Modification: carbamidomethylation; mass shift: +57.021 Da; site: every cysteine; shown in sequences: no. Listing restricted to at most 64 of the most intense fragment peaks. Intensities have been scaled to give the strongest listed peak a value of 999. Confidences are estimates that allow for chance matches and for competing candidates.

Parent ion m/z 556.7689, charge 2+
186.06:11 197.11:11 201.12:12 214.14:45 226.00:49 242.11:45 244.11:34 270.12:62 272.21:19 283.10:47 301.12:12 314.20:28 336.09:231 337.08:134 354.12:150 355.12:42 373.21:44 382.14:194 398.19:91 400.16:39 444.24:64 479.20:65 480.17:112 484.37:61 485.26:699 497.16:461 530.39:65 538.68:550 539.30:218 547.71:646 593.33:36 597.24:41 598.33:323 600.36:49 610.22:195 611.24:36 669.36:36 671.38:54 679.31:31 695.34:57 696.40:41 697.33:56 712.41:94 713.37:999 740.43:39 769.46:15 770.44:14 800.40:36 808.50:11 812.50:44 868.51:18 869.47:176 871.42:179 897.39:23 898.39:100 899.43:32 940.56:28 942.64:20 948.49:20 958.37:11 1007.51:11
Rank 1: ENGVDLSQDK[Label:13C(6)15N(2)]
ID confidence: 99%
Molecular formula: C38[13C]6H73N11[15N]2O20
Precursor mass error: -0.4 ppm
Matched intensity: 60%
Backbone bonds with an ion: 7 of 9
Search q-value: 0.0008
From protein: Chaperone protein DnaK (dnaK, A6QHC3)
Position in protein: 217-226
Neutral mass: 1111.523 Da
Stretches of unproven order: E1-N2, D9-K10
Explained peaks:
- b2-H2O, 226.00
- b2, 244.11
- y2, 270.12
- b3-H2O, 283.10
- b3, 301.12
- b4-H2O, 382.14
- y3, 398.19
- b4, 400.16
- y4, 485.26
- b5-H2O, 497.16
- precursor-H2O++, 547.71
- y5, 598.33
- a6, 600.36
- b6-H2O, 610.22
- y6-H2O, 695.34
- b7-H2O, 697.33
- y6, 713.37
- y7, 812.50
- y8, 869.47

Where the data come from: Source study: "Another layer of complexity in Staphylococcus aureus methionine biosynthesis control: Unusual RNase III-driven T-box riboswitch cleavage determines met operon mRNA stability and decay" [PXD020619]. The sample derives from Staphylococcus aureus subsp. aureus str. Newman. Sample details: strain: Newman; material: cells; medium: chemically defined medium without methionine; treatment: methionine addition after methionine deprivation; dose: 10 mM methionine. Protein cleavage by trypsin. Low-resolution MS/MS; allow 0.5 m/z on fragment masses.